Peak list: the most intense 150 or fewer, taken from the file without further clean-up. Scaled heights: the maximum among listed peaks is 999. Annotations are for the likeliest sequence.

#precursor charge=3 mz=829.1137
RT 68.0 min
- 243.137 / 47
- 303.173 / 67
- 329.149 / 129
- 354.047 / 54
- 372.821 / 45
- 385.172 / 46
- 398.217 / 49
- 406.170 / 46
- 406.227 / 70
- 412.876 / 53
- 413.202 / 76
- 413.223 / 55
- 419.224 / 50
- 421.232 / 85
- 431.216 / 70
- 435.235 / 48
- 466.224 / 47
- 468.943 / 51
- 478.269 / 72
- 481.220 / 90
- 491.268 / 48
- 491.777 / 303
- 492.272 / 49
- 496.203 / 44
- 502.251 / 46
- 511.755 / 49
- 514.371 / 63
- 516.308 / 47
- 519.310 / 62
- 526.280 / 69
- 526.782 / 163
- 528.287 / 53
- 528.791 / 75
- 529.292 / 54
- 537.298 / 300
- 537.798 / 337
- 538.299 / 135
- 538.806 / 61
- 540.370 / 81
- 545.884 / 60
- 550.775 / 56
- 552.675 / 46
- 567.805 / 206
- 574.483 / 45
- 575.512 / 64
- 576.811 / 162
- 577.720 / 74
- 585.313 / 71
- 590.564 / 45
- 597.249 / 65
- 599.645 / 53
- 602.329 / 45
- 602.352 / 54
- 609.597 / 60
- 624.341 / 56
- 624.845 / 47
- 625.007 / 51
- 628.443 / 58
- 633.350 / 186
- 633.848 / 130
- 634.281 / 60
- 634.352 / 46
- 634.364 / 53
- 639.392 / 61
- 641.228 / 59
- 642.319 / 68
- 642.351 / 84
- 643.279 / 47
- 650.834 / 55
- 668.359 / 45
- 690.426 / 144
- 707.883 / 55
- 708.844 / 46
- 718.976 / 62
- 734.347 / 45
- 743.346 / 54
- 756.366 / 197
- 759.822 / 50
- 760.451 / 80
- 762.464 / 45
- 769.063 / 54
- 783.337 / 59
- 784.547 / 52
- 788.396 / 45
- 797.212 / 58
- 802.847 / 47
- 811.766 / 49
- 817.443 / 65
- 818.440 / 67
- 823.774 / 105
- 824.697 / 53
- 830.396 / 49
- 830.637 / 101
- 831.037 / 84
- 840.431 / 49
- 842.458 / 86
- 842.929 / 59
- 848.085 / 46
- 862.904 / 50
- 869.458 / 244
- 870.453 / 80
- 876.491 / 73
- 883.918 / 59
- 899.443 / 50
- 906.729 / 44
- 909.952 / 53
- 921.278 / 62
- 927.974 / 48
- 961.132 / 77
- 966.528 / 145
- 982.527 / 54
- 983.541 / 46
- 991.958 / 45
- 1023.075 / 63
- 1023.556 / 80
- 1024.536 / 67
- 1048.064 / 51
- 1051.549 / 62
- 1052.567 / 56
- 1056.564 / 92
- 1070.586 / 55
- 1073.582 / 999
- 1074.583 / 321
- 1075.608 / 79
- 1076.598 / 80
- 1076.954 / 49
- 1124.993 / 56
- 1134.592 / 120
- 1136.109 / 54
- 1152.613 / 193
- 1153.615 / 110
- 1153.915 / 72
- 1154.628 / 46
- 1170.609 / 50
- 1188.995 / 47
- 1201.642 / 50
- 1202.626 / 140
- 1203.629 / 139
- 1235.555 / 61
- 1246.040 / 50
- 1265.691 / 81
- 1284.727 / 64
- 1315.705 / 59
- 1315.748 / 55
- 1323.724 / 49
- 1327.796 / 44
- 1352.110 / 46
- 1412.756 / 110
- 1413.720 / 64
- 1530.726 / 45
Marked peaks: 406.227 (y4) | 519.310 (y5) | 760.451 (y8) | 1073.582 (y11) | 537.298 (y11++) | 1202.626 (y12) | 1315.705 (y13) | 643.279 (b5) | 756.366 (b6) | 869.458 (b7) | 435.235 (b7++) | 982.527 (b8) | 491.777 (b8++) | 1170.609 (b10) | 642.351 (b11++) | 1412.756 (b12) | 1056.564 (y11-NH3) | 528.287 (y11-H2O++) | 528.791 (y11-NH3++) | 1051.549 (b9-H2O) | 526.280 (b9-H2O++) | 526.782 (b9-NH3++) | 1152.613 (b10-H2O) | 576.811 (b10-H2O++) | 1265.691 (b11-H2O) | 633.350 (b11-H2O++) | 385.172 (internal PTDA) | 431.216 (internal STLE) | 529.292 (y11-NH3++ iso1) | 537.798 (y11++ iso1) | 538.299 (y11++ iso2) | 633.848 (b11-H2O++ iso1) | 634.352 (b11-H2O++ iso2) | 1074.583 (y11 iso1) | 1153.615 (b10-H2O iso1) | 1154.628 (b10-H2O iso2) | 1203.629 (y12 iso1)
Proposed peptide: NDHLYILLSTLEPTDAGILGTTK (90%)
Modified residues: none
Formula: C111H181N27O37
Theoretical neutral mass: 2484.3112 Da
Precursor error: +3.3 ppm
Cleavages seen: 10 of 22
Protein match: Melanoma-associated antigen D2 (MAGED2, Q9UNF1)
Measured neutral mass: 2484.319 Da
Residues the ladder does not order: N1-Y5, S9-T10, P13-D15, A16-I18, G20-K23

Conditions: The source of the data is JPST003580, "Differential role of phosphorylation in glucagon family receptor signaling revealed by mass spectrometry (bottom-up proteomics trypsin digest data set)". The sample was obtained from Homo sapiens. Conditions of this sample: strain: FreeStyle 293-F; material: cells; treatment: vehicle (DMSO); time: 10 min. Peptides were produced with trypsin as the protease.